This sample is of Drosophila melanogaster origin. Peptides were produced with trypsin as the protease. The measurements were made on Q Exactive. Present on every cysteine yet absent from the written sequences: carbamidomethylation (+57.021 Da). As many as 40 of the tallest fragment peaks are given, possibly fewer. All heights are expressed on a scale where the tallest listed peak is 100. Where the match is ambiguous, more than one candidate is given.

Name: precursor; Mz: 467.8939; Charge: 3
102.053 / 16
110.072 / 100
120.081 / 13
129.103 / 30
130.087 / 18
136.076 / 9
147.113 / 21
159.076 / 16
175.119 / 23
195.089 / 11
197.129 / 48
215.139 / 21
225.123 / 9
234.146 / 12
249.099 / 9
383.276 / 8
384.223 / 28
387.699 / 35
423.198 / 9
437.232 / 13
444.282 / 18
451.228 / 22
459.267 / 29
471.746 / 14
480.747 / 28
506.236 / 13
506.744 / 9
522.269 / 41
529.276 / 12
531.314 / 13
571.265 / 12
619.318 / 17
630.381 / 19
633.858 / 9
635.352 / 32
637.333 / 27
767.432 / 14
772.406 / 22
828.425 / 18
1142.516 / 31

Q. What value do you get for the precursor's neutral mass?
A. Neutral mass: 1400.660 Da; formula: (m/z − 1.00728) × 3.

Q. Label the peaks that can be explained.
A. 102.05: a1, 110.07: imm(H), 120.08: imm(F), 175.12: y1, 215.14: a2, 225.12: b2-H2O, 451.23: y3, 506.74: y8-H2O++, 522.27: y4, 571.27: y9-H2O++, 635.35: y5, 772.41: y6, 1142.52: y9-NH3

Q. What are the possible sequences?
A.
1. ELEEEHLAFER | 0.99
Looks chimeric with: HGIDTIHVSPLSK (3+), giving 147.11: y1, 195.09: b2, 234.15: y2, 423.20: b4, 444.28: y4, 531.31: y5, 630.38: y6, 637.33: b6